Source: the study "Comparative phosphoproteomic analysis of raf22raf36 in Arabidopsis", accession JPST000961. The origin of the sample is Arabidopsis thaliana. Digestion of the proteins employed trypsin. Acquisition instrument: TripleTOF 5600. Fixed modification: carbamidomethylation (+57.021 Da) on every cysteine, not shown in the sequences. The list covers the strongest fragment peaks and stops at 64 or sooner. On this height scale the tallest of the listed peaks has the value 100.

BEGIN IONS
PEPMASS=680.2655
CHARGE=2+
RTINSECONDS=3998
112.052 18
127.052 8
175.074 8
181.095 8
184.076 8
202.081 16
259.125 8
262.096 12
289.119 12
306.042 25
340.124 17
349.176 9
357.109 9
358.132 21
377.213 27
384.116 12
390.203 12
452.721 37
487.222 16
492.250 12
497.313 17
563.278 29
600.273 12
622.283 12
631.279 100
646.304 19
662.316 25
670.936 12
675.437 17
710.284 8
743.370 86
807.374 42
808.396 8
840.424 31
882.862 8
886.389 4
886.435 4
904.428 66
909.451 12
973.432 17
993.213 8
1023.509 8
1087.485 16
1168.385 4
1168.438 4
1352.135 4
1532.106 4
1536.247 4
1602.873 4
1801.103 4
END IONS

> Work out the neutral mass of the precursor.
It comes to 1358.516 Da, via (m/z − 1.00728) × 2.

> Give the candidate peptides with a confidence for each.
{"SSNS(ph)PPM(ox)ADTTR": "firm, 99%"}

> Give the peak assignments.
b2 175.074 | b3 289.119 | b4-H3PO4 358.132 | y3 377.213 | y8(2+) 452.721 | y9-H3PO4(2+) 487.222 | y4 492.250 | y5 563.278 | precursor-H3PO4(2+) 631.279 | y7 807.374 | y8-H2O 886.435 | y8 904.428 | y9-H3PO4 973.432 | y10-H3PO4 1087.485 | b11-NH3 1168.385 | y10-NH3 1168.438